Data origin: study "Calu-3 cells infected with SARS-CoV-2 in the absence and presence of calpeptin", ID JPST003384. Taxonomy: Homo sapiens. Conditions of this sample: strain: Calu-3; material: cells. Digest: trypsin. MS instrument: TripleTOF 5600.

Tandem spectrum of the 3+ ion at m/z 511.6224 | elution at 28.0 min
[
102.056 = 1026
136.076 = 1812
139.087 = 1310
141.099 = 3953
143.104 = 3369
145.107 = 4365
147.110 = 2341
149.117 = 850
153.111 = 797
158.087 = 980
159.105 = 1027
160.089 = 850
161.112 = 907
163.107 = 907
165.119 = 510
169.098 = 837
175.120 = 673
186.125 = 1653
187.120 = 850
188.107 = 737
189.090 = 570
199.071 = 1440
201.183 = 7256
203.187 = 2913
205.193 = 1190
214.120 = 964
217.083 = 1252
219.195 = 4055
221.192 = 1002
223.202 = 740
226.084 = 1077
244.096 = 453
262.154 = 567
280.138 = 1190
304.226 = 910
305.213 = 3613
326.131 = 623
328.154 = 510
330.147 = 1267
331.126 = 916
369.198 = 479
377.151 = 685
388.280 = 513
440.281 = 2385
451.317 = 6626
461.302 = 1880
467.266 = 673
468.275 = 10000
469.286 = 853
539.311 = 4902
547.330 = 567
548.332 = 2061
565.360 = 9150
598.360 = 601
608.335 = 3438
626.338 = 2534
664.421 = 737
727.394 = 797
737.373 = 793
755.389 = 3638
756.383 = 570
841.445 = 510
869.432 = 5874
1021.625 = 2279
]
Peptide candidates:
#1 [+304.2054]-YASENVNK[+304.2054] 0.99
Calculated mass: 1531.8456 Da; Precursor error: -0.1 ppm; Explained intensity: 52%; Bond coverage: 7 of 7; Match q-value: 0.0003; Neutral mass: 1531.845 Da; Order not fixed by the main ion series: none
Assigned peaks: 468.275 -> b1; 565.360 -> y2; 451.317 -> y1; 869.432 -> b5; 539.311 -> b2; 755.389 -> b4; 305.213 -> tag ion; 608.335 -> b3-H2O; 626.338 -> b3; 440.281 -> a1; 548.332 -> y2-NH3; 136.076 -> imm Y; 199.071 -> SE-H2O internal; 217.083 -> SE internal; 102.056 -> imm E; 214.120 -> NV internal; 331.126 -> SEN internal; 727.394 -> a4; 737.373 -> b4-H2O; 664.421 -> y3; 598.360 -> a3